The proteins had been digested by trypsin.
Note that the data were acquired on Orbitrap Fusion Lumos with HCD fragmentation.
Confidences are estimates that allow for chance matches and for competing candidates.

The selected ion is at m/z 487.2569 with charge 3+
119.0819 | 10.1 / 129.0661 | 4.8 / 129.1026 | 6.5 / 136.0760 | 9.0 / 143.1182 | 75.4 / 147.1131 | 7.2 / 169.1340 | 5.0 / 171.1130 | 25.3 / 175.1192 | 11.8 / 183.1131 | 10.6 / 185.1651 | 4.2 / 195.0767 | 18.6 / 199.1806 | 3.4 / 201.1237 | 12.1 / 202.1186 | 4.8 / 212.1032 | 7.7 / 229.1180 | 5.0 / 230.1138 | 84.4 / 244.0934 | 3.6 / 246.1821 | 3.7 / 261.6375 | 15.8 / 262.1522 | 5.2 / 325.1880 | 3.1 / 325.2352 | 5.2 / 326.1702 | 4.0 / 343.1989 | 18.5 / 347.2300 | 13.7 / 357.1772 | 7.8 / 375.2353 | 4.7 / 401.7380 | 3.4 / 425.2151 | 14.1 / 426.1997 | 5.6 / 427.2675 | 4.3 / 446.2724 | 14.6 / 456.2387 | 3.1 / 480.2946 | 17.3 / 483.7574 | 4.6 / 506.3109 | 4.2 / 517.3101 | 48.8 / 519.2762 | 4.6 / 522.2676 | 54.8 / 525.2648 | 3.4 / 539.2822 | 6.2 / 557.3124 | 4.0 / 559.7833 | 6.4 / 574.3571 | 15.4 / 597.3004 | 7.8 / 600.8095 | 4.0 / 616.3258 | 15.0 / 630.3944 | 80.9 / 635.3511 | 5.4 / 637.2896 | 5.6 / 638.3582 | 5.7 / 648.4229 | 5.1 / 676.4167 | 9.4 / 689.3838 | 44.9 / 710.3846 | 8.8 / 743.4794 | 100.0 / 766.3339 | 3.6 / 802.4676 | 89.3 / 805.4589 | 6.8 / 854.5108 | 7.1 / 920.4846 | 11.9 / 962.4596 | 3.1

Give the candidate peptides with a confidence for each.
EVIRPVEDPYSR
Certainty: 0.99

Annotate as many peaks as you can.
y1	175.1192
y2	262.1522
y3	425.2151
y4	522.2676
y4++	261.6375
y5	637.2896
y6	766.3339
y8	962.4596
y9++	559.7833
y10++	616.3258
b2	229.1180
b4-H2O	480.2946
b6-H2O	676.4167
b7-H2O	805.4589
b8-H2O	920.4846
a2	201.1237
int. PVE	326.1702
Y immonium	136.0760
Further peaks fit a co-eluting peptide: AVLDQVTVK, 2+, precursor 486.79. Ions: y1 147.1131, b2 171.1130, y2 246.1821, y3 347.2300, y5 574.3571, y6 689.3838, y7 802.4676